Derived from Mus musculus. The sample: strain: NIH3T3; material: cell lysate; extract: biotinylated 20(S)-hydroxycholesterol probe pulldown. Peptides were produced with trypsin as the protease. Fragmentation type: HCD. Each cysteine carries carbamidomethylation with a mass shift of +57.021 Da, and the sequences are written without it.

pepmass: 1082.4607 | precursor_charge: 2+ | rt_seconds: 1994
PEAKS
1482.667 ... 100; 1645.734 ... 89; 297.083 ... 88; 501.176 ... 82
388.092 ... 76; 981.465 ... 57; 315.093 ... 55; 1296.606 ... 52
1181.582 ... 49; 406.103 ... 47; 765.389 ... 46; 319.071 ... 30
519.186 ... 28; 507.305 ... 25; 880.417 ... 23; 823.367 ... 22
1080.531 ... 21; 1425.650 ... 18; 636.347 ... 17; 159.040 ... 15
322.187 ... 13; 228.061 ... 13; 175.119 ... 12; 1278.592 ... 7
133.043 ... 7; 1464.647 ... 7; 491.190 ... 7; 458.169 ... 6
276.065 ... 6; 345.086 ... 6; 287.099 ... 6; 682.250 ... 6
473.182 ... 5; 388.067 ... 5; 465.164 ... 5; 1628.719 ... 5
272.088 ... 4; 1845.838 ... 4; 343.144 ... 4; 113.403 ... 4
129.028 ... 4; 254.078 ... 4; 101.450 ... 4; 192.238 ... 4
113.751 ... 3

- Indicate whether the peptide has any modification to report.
  Yes, it carries carbamylation on the N-terminus.

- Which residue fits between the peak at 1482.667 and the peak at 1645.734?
  Observed 163.067, residue mass 163.063, matched to tyrosine (Y).

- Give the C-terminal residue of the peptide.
  Arginine, written R.

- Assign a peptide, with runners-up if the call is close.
  1. [Carbamyl]-DCSIYGEDTVTDEEGKFR [0.90]

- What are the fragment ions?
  {"y13": 1482.667, "y14": 1645.734, "b4-H2O": 501.176, "b3-H2O": 388.092, "y8": 981.465, "y11": 1296.606, "y10": 1181.582, "b3": 406.103, "y6": 765.389, "b2": 319.071, "b4": 519.186, "y4": 507.305, "y7": 880.417, "y14^2": 823.367, "y9": 1080.531, "y12": 1425.650, "y5": 636.347, "b1": 159.040, "y2": 322.187, "y1": 175.119, "y11-H2O": 1278.592, "Imm-C(cam)": 133.043, "y13-H2O": 1464.647, "a4": 491.190, "b5": 682.250, "internal YGED": 465.164, "y14-NH3": 1628.719, "y16": 1845.838}

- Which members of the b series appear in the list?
  b1, b2, b3, b4 and b5.